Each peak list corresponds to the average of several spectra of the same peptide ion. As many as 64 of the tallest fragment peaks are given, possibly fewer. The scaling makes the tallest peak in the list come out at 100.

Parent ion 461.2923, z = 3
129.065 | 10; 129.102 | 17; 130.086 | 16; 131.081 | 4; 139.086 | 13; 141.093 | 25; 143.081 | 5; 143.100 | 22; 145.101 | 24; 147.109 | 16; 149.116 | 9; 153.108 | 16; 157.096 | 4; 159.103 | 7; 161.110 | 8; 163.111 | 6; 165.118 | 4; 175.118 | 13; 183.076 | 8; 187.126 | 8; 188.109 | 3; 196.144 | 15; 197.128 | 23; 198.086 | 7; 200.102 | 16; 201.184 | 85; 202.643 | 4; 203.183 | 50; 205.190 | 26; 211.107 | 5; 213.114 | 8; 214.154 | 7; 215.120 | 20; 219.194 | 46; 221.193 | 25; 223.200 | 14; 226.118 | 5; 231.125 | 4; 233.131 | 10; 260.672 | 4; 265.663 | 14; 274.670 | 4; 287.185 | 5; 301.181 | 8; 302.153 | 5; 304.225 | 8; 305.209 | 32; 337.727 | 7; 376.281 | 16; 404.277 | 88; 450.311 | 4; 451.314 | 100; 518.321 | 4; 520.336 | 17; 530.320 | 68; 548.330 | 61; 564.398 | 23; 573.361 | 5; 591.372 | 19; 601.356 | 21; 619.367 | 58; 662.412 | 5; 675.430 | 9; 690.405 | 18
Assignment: [+304.2054]-VGSAAQLK[+304.2054] - 50%; or [+304.2054]-VGSAAQIK[+304.2054] - 50%
Mass alone cannot separate the I and L versions.
Matched peaks for the first candidate:
129.065 | 10 none; 129.102 | 17 none; 130.086 | 16 none; 131.081 | 4 none; 139.086 | 13 none; 141.093 | 25 none; 143.081 | 5 none; 143.100 | 22 none; 145.101 | 24 none; 147.109 | 16 none; 149.116 | 9 none; 153.108 | 16 none; 157.096 | 4 none; 159.103 | 7 none; 161.110 | 8 none; 163.111 | 6 none; 165.118 | 4 none; 175.118 | 13 none; 183.076 | 8 none; 187.126 | 8 none; 188.109 | 3 none; 196.144 | 15 none; 197.128 | 23 none; 198.086 | 7 none; 200.102 | 16 none; 201.184 | 85 none; 202.643 | 4 none; 203.183 | 50 none; 205.190 | 26 none; 211.107 | 5 none; 213.114 | 8 none; 214.154 | 7 none; 215.120 | 20 none; 219.194 | 46 none; 221.193 | 25 none; 223.200 | 14 none; 226.118 | 5 none; 231.125 | 4 none; 233.131 | 10 none; 260.672 | 4 none; 265.663 | 14 none; 274.670 | 4 none; 287.185 | 5 none; 301.181 | 8 none; 302.153 | 5 none; 304.225 | 8 none; 305.209 | 32 cleaved tag; 337.727 | 7 none; 376.281 | 16 a1; 404.277 | 88 b1; 450.311 | 4 none; 451.314 | 100 y1; 518.321 | 4 none; 520.336 | 17 a3; 530.320 | 68 b3-H2O; 548.330 | 61 b3; 564.398 | 23 y2; 573.361 | 5 none; 591.372 | 19 a4; 601.356 | 21 b4-H2O; 619.367 | 58 b4; 662.412 | 5 a5; 675.430 | 9 y3-NH3; 690.405 | 18 b5

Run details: This sample is of Arabidopsis thaliana origin. Dissociation method: HCD.